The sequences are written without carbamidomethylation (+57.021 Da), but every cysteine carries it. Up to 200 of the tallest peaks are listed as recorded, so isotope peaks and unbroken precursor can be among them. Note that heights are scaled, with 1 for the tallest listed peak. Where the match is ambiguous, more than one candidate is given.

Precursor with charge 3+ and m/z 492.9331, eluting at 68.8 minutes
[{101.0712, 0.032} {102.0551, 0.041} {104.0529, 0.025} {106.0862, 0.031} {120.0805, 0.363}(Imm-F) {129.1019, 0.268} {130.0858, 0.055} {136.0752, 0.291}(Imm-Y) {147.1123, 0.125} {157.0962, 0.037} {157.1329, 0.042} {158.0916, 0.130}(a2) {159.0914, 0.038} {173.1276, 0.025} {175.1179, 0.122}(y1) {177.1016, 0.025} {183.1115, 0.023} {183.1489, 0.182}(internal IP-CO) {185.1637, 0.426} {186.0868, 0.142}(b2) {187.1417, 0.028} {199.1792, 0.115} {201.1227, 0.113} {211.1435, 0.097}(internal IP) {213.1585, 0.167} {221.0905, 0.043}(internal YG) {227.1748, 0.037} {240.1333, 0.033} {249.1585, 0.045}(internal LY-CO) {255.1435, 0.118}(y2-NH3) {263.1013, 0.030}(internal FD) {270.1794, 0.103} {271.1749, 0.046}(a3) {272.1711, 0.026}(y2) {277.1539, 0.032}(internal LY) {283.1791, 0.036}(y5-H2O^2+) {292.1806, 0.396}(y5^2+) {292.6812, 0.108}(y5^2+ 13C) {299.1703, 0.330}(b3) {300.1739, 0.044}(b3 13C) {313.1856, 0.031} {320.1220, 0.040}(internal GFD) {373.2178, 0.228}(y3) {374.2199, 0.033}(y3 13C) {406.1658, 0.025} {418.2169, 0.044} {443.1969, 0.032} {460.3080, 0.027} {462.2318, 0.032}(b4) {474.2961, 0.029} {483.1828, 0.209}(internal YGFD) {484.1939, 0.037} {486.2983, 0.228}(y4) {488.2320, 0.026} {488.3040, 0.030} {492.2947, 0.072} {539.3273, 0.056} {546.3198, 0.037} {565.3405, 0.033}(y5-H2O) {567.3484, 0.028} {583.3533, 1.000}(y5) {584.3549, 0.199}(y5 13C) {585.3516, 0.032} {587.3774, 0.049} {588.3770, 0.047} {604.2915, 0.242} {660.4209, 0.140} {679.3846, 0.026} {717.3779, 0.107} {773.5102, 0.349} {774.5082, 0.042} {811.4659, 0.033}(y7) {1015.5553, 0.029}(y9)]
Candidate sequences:
- NALYGFDIPLTPR | 99%
Chemical formula: C69H105N17O19; Theoretical neutral mass: 1475.7773 Da; Error: +0.1 ppm; Intensity explained: 58%; Cleavages seen: 9 of 12; Source protein: EF-hand calcium-binding domain-containing protein 6 (EFCAB6, Q5THR3); Species: Homo sapiens; Observed mass: 1475.777 Da; Order taken from the database: N1-A2, G5-F6, D7-I8

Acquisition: Sample: Homo sapiens. Sample conditions: material: ejaculated spermatozoa. Protein cleavage by trypsin. Fragmentation by HCD.